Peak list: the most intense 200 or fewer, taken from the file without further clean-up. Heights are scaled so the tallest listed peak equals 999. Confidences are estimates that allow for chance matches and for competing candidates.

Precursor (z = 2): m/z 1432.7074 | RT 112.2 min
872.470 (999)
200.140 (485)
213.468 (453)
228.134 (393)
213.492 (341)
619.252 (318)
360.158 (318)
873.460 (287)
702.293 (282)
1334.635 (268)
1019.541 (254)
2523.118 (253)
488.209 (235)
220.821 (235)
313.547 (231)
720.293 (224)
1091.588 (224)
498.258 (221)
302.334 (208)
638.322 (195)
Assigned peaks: 200.14 (a2), 228.13 (b2), 619.25 (int. PFDQM), 360.16 (int. PFD), 873.46 (y7), 1334.64 (y11), 1091.59 (y9)
Best match: NLIPFDQMTIEDLNEAFPETK[+43.0058]LDK
Match probability: 25%
Other contenders: NLIPFDQMTIEDLNEAFPETKLDK[+43.0058] 10%
Precursor neutral mass: 2863.400 Da

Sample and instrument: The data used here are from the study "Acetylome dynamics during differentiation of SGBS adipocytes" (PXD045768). The sample is from Homo sapiens. The protein sample was treated with trypsin for digestion. The instrument in this experiment was Q Exactive HF.